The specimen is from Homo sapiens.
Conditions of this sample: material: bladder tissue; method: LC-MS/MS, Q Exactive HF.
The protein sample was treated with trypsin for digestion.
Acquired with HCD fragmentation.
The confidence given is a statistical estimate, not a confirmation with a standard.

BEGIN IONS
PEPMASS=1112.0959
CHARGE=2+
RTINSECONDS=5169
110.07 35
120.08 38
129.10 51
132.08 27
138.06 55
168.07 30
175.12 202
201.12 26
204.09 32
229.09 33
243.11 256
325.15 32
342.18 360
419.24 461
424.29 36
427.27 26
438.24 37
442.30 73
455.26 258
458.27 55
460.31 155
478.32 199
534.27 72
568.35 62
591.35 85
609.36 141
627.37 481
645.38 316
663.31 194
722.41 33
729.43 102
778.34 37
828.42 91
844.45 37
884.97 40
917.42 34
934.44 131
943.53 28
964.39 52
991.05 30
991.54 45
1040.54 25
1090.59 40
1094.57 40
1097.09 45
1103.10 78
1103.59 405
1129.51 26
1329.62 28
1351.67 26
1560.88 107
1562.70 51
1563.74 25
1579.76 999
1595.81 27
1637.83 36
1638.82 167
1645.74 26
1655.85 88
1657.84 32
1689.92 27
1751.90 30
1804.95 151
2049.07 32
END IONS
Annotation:
m/z 175.12: y_1+
m/z 201.12: int(LS)
m/z 243.11: b_2+
m/z 325.15: b_3-NH3+
m/z 342.18: b_3+
m/z 419.24: y_3+
m/z 427.27: a_4+
m/z 438.24: b_4-NH3+
m/z 455.26: b_4+
m/z 534.27: y_4+
m/z 568.35: b_5+
m/z 663.31: y_5+
m/z 778.34: y_6+
m/z 828.42: y_14++
m/z 884.97: y_15++
m/z 917.42: y_7-NH3+
m/z 934.44: y_7+
m/z 991.05: y_17++
m/z 991.54: y_17++ iso1
m/z 1103.10: prec-H2O++
m/z 1103.59: prec-NH3++
m/z 1329.62: y_11-NH3+
m/z 1560.88: b_14+
m/z 1637.83: y_14-H2O+
m/z 1638.82: y_14-NH3+
m/z 1655.85: y_14+
m/z 1689.92: b_15+
m/z 1751.90: y_15-NH3+
m/z 1804.95: b_16+
m/z 2049.07: b_18+
Best match: NQVIIPLVLSPDRDEDLMR
How sure: very strong, 99%
Error: +2.0 ppm; Share of listed intensity explained: 51%; Source protein: Mediator of RNA polymerase II transcription subunit 8 (MED8, Q96G25); Order not shown by the fragments: N1-Q2, P6-D12, L17-M18